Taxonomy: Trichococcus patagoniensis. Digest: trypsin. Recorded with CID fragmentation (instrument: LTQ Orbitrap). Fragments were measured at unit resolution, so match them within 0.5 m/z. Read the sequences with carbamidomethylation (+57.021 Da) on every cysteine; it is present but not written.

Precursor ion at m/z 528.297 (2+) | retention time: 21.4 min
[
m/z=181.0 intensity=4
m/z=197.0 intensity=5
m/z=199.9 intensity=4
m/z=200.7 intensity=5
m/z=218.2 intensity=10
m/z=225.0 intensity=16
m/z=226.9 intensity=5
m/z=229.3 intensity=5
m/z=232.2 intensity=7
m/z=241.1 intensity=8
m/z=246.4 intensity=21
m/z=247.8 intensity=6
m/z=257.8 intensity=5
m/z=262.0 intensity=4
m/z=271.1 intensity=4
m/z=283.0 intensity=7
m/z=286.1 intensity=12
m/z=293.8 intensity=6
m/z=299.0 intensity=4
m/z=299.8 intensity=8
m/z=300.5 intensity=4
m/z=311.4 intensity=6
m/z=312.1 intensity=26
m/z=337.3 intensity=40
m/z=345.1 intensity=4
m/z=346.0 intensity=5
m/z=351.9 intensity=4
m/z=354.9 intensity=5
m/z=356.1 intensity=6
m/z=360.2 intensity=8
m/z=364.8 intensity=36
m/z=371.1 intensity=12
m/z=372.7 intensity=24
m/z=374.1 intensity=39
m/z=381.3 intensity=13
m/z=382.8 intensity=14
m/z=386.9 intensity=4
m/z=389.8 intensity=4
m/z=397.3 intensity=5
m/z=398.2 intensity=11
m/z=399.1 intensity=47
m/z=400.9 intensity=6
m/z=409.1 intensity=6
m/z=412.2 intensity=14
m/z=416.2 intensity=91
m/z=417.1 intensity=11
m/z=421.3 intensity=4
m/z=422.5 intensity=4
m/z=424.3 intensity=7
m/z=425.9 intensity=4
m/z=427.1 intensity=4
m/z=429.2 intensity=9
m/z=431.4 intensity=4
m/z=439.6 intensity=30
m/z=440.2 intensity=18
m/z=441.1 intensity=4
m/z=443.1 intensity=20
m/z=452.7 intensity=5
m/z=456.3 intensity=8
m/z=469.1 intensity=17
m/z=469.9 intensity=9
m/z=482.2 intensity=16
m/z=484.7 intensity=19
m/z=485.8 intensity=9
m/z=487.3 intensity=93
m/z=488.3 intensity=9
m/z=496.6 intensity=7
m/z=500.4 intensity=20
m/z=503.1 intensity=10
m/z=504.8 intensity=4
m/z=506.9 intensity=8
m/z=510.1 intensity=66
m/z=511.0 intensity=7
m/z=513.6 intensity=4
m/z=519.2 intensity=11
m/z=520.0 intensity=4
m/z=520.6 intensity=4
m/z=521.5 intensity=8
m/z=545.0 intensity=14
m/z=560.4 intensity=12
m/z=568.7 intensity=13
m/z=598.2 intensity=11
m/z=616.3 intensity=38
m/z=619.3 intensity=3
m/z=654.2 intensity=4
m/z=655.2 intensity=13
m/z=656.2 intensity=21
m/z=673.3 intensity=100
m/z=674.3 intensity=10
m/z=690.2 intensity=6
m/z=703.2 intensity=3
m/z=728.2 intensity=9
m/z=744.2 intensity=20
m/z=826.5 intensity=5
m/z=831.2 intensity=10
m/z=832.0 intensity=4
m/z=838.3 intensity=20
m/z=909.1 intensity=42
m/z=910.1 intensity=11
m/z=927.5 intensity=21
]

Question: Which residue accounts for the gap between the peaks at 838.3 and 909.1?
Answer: Gap: 70.8 | Match: alanine (A) | Residue mass: 71.0

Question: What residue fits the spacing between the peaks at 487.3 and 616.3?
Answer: Observed 129.0, residue mass 129.0, matched to glutamate (E).

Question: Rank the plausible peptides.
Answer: [-17.0265]-QISAGELRAK
Estimated probability: 0.99

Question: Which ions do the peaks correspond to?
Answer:
y2: 218.2
y3: 374.1
y4: 487.3
y5: 616.3
y6: 673.3
y6^2: 337.3
y7: 744.2
y7^2: 372.7
y8: 831.2
y8^2: 416.2
b2: 225.0
b3: 312.1
b5: 440.2
b8: 838.3
b9: 909.1
y3-H2O: 356.1
y4-H2O: 469.1
y5-H2O: 598.2
y6-H2O: 655.2
y6-NH3: 656.2
a2: 197.0
p-H2O^2: 519.2
b5+i: 441.1
y4+i: 488.3
y6+i: 674.3
b9+i: 910.1